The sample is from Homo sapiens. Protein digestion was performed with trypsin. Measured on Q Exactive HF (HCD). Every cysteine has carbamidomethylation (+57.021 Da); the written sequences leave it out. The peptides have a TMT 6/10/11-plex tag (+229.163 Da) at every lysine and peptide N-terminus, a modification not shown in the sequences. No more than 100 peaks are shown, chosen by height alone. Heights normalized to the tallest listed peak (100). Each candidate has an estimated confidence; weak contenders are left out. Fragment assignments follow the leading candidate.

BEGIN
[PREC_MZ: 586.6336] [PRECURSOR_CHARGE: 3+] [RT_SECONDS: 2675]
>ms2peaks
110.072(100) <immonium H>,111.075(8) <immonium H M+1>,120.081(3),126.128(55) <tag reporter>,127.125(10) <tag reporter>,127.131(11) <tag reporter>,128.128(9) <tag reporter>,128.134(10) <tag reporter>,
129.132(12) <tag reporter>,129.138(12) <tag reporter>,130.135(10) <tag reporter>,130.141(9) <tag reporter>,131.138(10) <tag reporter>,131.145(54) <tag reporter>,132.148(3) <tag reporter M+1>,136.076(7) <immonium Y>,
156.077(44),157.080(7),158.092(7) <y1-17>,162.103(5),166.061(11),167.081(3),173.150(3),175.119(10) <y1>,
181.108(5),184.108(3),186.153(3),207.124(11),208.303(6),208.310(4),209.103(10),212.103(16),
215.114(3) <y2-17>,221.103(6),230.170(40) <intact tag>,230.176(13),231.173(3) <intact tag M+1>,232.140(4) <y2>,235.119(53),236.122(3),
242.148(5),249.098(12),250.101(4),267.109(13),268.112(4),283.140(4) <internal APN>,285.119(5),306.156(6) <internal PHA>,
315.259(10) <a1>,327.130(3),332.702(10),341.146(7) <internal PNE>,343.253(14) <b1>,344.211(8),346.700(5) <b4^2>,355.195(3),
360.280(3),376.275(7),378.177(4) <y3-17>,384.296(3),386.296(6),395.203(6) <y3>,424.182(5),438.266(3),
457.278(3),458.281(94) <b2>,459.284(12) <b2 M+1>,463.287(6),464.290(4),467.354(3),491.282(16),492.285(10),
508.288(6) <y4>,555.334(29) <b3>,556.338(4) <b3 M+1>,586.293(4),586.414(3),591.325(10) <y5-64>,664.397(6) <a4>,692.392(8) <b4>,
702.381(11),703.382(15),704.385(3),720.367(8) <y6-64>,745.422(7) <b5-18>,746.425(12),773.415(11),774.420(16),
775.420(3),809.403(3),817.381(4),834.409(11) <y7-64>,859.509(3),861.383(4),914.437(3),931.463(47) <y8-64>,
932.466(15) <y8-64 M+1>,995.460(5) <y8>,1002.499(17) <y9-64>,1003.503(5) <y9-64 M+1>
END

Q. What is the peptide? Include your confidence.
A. IDPHAPNEM[Oxidation]LYGR
ID confidence: secure

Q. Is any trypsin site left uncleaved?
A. Missed sites: 0.